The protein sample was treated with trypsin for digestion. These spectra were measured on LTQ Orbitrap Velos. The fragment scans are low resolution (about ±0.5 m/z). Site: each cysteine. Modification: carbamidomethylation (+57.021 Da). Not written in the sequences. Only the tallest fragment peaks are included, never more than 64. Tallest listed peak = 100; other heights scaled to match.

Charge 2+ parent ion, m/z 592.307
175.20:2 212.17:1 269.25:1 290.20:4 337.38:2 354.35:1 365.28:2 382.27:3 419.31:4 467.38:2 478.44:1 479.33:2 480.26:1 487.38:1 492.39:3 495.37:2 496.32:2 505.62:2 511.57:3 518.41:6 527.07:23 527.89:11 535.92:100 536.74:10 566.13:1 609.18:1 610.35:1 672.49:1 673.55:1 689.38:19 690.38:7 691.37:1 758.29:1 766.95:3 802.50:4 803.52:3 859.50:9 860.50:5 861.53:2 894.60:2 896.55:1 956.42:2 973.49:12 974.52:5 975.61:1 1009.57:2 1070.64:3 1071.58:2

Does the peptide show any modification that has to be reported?
No, nothing to report.

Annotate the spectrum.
{"y1": 175.20, "y2": 290.20, "b4": 382.27, "y3": 419.31, "b5": 495.37, "y4": 518.41, "y10-H2O++": 527.07, "y10++": 535.92, "y6": 689.38, "y6 isotope": 690.38, "y7": 802.50, "y8": 859.50, "y8 isotope": 860.50, "y9-NH3": 956.42, "y9": 973.49, "y9 isotope": 974.52, "b10": 1009.57, "y10": 1070.64, "y10 isotope": 1071.58}

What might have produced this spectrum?
IPNGLNGVEDR (0.99)

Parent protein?
Dihydropyrimidinase (DPYS, A0A8V0YK52), residues 390 to 400.

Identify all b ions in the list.
b4, b5 and b10.